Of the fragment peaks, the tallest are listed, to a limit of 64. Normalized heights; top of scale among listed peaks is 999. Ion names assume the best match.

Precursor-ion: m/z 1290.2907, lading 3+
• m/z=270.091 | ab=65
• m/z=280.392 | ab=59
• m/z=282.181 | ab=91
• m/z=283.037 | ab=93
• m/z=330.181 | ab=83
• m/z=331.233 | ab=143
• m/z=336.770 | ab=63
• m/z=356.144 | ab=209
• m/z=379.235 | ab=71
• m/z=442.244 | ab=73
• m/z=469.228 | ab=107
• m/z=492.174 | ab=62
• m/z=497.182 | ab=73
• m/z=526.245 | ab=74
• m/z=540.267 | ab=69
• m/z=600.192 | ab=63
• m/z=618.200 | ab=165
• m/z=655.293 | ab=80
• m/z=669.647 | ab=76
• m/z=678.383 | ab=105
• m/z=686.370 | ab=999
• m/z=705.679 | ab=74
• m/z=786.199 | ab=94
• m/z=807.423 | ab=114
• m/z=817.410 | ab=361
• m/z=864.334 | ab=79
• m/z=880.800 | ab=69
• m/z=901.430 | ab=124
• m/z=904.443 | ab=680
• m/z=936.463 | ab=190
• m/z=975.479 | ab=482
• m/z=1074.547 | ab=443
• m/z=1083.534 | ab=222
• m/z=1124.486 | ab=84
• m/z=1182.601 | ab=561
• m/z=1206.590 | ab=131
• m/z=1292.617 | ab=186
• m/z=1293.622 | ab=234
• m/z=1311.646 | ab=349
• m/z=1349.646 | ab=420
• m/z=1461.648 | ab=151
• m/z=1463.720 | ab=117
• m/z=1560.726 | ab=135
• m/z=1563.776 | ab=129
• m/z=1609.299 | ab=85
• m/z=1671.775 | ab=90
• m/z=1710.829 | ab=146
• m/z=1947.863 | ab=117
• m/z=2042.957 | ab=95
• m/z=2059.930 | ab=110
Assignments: b3 at 282.181; y3 at 331.233; internal-PEE at 356.144; b4 at 379.235; internal-PEEI at 469.228; internal-PEEIA at 540.267; internal-PADLEE at 655.293; b7 at 678.383; y6 at 686.370; b8 at 807.423; y7 at 817.410; y8 at 904.443; b9 at 936.463; y9 at 975.479; y10 at 1074.547; b10 at 1083.534; b11 at 1182.601; y12 at 1292.617; b12-H2O at 1293.622; b12 at 1311.646; y13 at 1349.646; y15 at 1563.776; y16 at 1710.829; b20 at 2059.930
Best candidate: APLPADLEEFVEGSGDDGFIVFTLGSMVASMPEEIAK [almost certain]
Modified residues: none | Formula: C173H266N38O58S2 | Precursor mass error: +0.7 ppm | Bonds covered: 19 of 36 | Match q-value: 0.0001 | Protein match: UDP-glucuronosyltransferase (UGT1A1, A0A671XNX3) | Position in protein: 283-319 | Taxon: Sparus aurata | Order taken from the database: A1-L3, A5-L7, G13-I20, T23-L24, S26-M27, P32-E34, I35-K37

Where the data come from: Species: Sparus aurata. Sample conditions: material: liver; trial: net handling; time: 45 days. Digestion: trypsin. Data were collected on Q Exactive.